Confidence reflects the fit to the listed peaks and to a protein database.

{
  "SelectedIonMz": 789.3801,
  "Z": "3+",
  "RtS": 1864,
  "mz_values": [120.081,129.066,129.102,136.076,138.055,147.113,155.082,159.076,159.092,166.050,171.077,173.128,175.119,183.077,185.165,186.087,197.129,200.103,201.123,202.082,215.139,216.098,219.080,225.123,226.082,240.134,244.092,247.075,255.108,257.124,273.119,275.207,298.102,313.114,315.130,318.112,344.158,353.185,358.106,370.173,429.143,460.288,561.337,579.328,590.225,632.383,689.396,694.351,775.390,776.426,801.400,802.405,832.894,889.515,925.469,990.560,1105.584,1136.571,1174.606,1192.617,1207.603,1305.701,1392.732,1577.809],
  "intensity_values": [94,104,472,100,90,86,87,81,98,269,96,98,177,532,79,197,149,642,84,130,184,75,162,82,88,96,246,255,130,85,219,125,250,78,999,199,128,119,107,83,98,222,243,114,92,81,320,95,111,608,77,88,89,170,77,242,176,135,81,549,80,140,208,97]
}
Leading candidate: AQDMASNAGQSISDTLSGATGQKK, 99%
Modified residues: none
Monoisotopic mass: 2365.1180 Da
Error: +0.2 ppm
Explained intensity: 77%
Backbone bonds with an ion: 16 of 23
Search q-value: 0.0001
Source protein: Chaperone/heat shock protein-like protein Hsp12 (AA0117_g7995, A0A177DZ48)
Location: 78-101
Assigned peaks:
147.113 y1
275.207 y2
460.288 y4
561.337 y5
689.396 y7
776.426 y8
889.515 y9
990.560 y10
1105.584 y11
1192.617 y12
1305.701 y13
1392.732 y14
1577.809 y16
925.469 y19^2
200.103 b2
315.130 b3
129.102 y1-H2O
1174.606 y12-H2O
183.077 b2-NH3
298.102 b3-NH3
429.143 b4-NH3
129.066 int. AG
159.076 int. AS
173.128 int. SI-CO
186.087 int. NA
197.129 int. TL-H2O
201.123 int. SI
202.082 int. SN
215.139 int. TL
216.098 int. QS
219.080 int. DM-CO
244.092 int. QD
247.075 int. DM
255.108 int. ASN-H2O
257.124 int. AGQ
273.119 int. ASN
318.112 int. DMA
344.158 int. ASNA

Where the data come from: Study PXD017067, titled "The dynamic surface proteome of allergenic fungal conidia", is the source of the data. The sample: organism: Alternaria alternata; material: resting conidia. Digestion protease: trypsin. Which instrument? Q Exactive.